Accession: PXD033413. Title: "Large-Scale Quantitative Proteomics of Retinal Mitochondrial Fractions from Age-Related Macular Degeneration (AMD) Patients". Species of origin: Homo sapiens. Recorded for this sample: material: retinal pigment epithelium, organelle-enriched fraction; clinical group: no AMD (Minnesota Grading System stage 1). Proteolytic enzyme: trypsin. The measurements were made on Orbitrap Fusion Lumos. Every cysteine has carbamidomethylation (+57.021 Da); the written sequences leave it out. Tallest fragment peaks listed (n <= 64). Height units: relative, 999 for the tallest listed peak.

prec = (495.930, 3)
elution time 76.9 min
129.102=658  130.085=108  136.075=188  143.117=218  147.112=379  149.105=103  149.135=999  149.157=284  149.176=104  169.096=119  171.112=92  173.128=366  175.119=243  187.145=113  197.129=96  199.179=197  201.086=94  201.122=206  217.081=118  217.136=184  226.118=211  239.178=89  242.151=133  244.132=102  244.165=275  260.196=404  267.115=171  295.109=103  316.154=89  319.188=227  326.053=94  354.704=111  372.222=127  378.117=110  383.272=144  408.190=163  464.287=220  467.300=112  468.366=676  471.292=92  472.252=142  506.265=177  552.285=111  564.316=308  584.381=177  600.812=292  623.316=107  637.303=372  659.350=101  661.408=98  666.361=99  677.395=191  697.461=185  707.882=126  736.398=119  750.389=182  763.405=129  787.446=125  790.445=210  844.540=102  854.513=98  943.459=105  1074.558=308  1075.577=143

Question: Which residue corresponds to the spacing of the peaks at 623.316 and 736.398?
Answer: gap=113.082; residue=leucine or isoleucine (L/I); residue mass=113.084

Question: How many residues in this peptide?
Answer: 14 amino acid residues.

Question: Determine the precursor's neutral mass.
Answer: First m/z − 1.00728, then × 3: 1484.768 Da.

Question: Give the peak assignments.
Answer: y1 +K = 147.112 | y2 +L = 260.196 | y4 +MD = 506.265 | y5 +M = 637.303 | y6 +L = 750.389 | y10 = 1074.558 | y12(2+) +DK = 659.350 | y13(2+) +P = 707.882 | y13(3+) = 472.252 | b2 +AP = 169.096 | b7 = 623.316 | b8 +I = 736.398 | y1-H2O = 129.102 | y1-NH3 = 130.085

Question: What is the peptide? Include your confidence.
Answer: {"APDKPGGILMMDLK": "99%"}